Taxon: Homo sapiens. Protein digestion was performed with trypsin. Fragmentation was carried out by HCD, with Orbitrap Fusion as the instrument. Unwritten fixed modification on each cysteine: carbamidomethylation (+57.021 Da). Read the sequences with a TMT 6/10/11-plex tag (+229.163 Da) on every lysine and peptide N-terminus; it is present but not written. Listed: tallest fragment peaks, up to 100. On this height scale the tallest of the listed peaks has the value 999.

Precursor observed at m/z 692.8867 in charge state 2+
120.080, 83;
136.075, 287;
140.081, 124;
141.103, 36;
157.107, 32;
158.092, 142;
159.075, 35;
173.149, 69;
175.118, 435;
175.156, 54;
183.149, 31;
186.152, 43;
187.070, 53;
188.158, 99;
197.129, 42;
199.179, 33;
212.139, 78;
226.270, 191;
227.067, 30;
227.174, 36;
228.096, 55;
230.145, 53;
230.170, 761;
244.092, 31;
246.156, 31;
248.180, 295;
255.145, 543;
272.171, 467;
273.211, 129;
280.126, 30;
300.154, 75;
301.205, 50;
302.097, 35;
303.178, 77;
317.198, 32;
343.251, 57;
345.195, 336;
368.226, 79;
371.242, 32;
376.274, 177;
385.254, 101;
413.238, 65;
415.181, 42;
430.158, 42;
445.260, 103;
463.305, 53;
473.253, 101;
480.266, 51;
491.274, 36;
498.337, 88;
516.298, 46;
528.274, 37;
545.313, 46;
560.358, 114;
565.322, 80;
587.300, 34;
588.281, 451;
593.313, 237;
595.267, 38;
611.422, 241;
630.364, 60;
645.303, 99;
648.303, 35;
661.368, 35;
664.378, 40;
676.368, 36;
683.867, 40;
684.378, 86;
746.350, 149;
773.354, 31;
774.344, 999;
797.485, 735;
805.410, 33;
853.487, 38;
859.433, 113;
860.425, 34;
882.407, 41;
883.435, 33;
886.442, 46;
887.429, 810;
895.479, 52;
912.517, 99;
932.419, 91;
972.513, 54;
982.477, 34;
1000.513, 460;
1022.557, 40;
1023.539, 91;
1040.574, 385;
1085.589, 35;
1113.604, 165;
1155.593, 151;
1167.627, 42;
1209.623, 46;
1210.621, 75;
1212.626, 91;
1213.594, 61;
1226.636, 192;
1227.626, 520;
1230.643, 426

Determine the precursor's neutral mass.
1383.759 Da. Working: subtract the proton mass 1.00728 from the m/z, then multiply by 2.

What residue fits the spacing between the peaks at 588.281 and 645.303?
The distance between the peaks is 57.022, which fits the residue mass of glycine (G), 57.021.

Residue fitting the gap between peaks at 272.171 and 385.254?
The gap is 113.083, which matches leucine or isoleucine (L/I), residue mass 113.084.

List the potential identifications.
DQDGEILLPR (99%)

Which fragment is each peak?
[(157.107, "y1-H2O"), (158.092, "y1-NH3"), (159.075, "int. GE-CO"), (175.118, "y1"), (187.070, "int. GE"), (199.179, "int. IL-CO"), (227.174, "int. IL"), (230.170, "tag ion"), (244.092, "int. QD"), (255.145, "y2-NH3"), (272.171, "y2"), (300.154, "int. GEI"), (302.097, "int. DGE"), (317.198, "a1"), (345.195, "b1"), (368.226, "y3-NH3"), (385.254, "y3"), (413.238, "int. GEIL"), (415.181, "int. DGEI"), (430.158, "int. QDGE"), (445.260, "a2"), (473.253, "b2"), (498.337, "y4"), (588.281, "b3"), (611.422, "y5"), (645.303, "b4"), (746.350, "a5"), (774.344, "b5"), (797.485, "y7"), (859.433, "a6"), (887.429, "b6"), (895.479, "y8-NH3"), (912.517, "y8"), (972.513, "a7"), (1000.513, "b7"), (1022.557, "y9-H2O"), (1023.539, "y9-NH3"), (1040.574, "y9"), (1113.604, "b8")]

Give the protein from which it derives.
Dickkopf-related protein 3 (DKK3, Q9UBP4), residues 293 to 302.

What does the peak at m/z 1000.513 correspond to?
The peak at m/z 1000.513 is the ion b7, which here means the first 7 residues (DQDGEIL), charge 1+.